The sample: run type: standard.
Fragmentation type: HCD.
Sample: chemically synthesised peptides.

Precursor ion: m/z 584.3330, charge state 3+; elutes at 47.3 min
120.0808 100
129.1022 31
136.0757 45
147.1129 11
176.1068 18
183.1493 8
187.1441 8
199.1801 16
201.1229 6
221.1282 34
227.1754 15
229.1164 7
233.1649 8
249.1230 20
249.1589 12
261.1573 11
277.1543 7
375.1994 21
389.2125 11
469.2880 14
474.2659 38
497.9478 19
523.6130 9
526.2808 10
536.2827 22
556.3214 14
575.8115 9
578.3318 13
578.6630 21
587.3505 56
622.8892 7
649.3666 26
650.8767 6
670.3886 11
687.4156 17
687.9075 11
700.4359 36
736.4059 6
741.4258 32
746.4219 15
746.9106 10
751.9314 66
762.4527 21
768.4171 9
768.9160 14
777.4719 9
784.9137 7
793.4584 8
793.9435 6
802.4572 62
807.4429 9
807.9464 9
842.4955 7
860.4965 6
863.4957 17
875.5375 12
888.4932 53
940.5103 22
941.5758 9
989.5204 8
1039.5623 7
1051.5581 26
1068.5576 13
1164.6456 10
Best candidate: VLRATEAFYLLVNNK - 0.99
Elemental formula: C81H131N21O22; Calculated monoisotopic mass: 1749.9778 Da; Mass error: -0.3 ppm; Intensity explained: 50%; Order taken from the database: V1-E6
What each peak is: {"F immonium": 120.0808, "y1-18": 129.1022, "Y immonium": 136.0757, "y1": 147.1129, "internal LL-28": 199.1801, "internal LL": 227.1754, "internal YL-28": 249.1589, "y2": 261.1573, "internal YL": 277.1543, "y3": 375.1994, "y4": 474.2659, "b9^2+": 526.2808, "precursor-18^3+": 578.3318, "precursor-17^3+": 578.6630, "y5": 587.3505, "b6": 670.3886, "y6": 700.4359, "b7": 741.4258, "b14-18^2+": 793.9435, "a8": 860.4965, "y7": 863.4957, "b8": 888.4932, "b9": 1051.5581, "b10": 1164.6456}